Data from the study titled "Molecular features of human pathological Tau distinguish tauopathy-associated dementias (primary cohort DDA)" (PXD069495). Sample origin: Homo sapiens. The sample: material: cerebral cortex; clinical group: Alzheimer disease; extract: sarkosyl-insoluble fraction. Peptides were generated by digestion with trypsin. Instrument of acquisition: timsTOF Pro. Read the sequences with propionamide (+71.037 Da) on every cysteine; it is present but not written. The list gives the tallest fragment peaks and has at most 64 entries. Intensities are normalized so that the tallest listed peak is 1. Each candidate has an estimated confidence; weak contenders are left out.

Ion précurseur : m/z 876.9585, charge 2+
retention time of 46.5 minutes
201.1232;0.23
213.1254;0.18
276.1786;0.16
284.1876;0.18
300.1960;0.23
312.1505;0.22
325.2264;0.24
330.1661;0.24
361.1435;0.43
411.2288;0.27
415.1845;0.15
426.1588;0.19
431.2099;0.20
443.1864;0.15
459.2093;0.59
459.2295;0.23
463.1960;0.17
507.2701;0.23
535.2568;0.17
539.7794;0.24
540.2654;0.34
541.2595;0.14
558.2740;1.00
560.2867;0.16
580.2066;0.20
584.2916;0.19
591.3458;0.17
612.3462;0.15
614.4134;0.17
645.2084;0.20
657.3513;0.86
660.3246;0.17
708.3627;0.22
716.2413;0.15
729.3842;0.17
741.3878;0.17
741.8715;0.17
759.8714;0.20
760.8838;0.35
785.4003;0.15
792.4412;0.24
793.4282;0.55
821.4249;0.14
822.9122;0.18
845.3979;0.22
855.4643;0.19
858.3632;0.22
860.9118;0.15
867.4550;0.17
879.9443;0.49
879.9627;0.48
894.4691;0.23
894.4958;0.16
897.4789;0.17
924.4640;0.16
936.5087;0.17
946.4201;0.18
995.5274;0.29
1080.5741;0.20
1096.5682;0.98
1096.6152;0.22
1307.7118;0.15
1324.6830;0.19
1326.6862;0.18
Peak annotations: 591.3458 is y5 | 793.4282 is y7 +TT | 894.4691 is y8 +T | 995.5274 is y9 +T | 1096.5682 is y10 +T | 1324.6830 is y12 +EV | 300.1960 is b3 +VVT | 558.2740 is b5 +EE | 657.3513 is b6 +V | 539.7794 is y10-H2O++ | 411.2288 is b4-H2O | 540.2654 is b5-H2O | 330.1661 is VTE internal | 431.2099 is EVTT internal | 459.2093 is VTEE internal
Potential peptides:
  VVTEEVTTTTTTITEK - 99%
Elemental formula: C74H129N17O31 | Precursor mass error: -0.9 ppm | Share of listed intensity explained: 39% | Species: Homo sapiens | Observed mass: 1751.902 Da